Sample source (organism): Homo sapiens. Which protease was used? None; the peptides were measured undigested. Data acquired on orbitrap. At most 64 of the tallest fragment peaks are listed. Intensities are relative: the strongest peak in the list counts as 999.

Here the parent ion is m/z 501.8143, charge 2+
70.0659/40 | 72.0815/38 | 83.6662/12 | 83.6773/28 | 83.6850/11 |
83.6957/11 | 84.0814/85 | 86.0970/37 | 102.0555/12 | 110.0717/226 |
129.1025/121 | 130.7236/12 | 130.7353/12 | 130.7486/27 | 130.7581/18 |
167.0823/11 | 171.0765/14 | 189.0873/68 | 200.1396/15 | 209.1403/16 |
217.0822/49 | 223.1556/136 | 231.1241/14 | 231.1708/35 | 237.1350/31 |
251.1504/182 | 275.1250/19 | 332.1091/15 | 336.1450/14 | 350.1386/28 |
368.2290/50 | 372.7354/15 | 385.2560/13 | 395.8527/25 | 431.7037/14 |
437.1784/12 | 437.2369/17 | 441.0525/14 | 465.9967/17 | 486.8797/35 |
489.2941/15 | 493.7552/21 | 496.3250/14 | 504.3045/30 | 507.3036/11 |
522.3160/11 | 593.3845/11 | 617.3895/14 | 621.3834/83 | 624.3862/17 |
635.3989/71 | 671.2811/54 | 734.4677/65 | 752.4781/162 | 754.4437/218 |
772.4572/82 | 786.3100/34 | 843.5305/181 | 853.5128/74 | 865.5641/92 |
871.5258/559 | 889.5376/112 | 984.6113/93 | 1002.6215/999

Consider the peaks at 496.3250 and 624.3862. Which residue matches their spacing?
With a residue mass of 128.0586, glutamine (Q) matches the gap of 128.0612.

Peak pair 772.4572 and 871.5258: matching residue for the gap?
The separation is 99.0686, consistent with valine (V) at residue mass 99.0684.

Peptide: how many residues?
Peptide length = 8 residues.

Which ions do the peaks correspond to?
231.1708 = y2 | 368.2290 = y3 | 496.3250 = y4 | 624.3862 = y5 | 752.4781 = y6 | 865.5641 = y7 | 251.1504 = b2 | 507.3036 = b4 | 635.3989 = b5 | 772.4572 = b6 | 871.5258 = b7 | 489.2941 = b4-H2O | 617.3895 = b5-H2O | 754.4437 = b6-H2O | 853.5128 = b7-H2O | 223.1556 = a2 | 843.5305 = a7 | 1002.6215 = p | 209.1403 = int HV-CO | 237.1350 = int HV | 385.2560 = int KQK | 522.3160 = int KQKH | 72.0815 = immonium V | 84.0814 = immonium K-NH3 | 86.0970 = immonium L/I | 110.0717 = immonium H

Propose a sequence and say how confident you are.
HLKQKHVL
How sure: near certain